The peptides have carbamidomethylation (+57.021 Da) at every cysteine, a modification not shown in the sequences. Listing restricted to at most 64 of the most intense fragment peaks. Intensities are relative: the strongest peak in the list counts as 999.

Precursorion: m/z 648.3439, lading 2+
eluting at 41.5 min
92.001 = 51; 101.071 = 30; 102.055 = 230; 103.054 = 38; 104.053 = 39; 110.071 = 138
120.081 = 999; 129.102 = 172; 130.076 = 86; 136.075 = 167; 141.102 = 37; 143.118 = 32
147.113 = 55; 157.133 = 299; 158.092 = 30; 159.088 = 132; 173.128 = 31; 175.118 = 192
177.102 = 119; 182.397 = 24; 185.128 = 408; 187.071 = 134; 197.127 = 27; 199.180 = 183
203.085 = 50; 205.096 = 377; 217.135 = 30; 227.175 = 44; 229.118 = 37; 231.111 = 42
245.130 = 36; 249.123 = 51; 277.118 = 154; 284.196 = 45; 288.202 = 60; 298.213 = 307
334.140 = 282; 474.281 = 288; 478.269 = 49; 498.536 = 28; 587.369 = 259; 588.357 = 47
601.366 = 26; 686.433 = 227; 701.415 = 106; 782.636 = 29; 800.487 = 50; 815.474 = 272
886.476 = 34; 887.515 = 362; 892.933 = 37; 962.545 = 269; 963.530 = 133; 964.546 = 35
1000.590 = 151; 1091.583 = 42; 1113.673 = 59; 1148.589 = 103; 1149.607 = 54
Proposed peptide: FGEFEVIWLR, probability 0.99
Calculated mass: 1294.6710 Da | Error: +1.7 ppm | Matched intensity: 51% | Bond coverage: 8 of 9
Matched peaks:
immonium F 120.081
b2 205.096
y3 474.281
b3 334.140
y6 815.474
y7 962.545
y4 587.369
immonium E 102.055
y5 686.433
y1 175.118
internal EF 277.118
internal GE 187.071
a2 177.102
y2 288.202
internal EF-CO 249.123
y8 1091.583
internal EV 229.118
y1-NH3 158.092

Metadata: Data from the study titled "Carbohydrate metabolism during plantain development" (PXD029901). The biological material was derived from Musa AAB Group. Sample details: material: fruit pulp; extract: phenol extraction, ammonium acetate precipitation, tryptic digest. Cleavage enzyme: trypsin. MS/MS acquired on Q Exactive.